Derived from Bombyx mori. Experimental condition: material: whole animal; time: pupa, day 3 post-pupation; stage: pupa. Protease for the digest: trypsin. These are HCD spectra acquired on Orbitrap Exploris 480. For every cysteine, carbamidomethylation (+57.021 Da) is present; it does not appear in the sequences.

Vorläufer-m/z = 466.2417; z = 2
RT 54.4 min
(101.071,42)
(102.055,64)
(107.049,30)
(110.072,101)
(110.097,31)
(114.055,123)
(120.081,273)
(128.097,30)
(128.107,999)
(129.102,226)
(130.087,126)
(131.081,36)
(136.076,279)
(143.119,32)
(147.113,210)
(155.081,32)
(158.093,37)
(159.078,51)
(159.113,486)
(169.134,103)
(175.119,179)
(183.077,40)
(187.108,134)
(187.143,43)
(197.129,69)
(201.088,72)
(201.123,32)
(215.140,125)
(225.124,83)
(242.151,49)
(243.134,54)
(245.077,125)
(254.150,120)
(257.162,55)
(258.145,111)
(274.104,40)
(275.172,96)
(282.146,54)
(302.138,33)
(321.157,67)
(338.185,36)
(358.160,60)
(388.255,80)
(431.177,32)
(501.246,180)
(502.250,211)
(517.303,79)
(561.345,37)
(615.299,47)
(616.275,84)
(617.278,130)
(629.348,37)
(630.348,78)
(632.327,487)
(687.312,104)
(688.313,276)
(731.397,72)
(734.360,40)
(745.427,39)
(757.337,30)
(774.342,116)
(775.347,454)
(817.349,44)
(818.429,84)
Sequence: (ac)-ASVDELQK
Chance of being right: 0.99
Elemental formula: C39H66N10O16 | Monoisotopic mass: 930.4658 Da | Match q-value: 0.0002 | Observed mass: 930.469 Da | Residues the ladder does not order: none
Interpreted peaks: y1 = 147.113; y2 = 275.172; y3 = 388.255; y4 = 517.303; y5 = 632.327; y6 = 731.397; y7 = 818.429; b1 = 114.055; b2 = 201.088; y1-H2O = 129.102; y1-NH3 = 130.087; y2-H2O = 257.162; y2-NH3 = 258.145; y5-NH3 = 615.299; b2-H2O = 183.077; b3-H2O = 282.146; internal-SVD = 302.138; internal-DEL = 358.160; internal-SVDE = 431.177; imm Q = 101.071; imm E = 102.055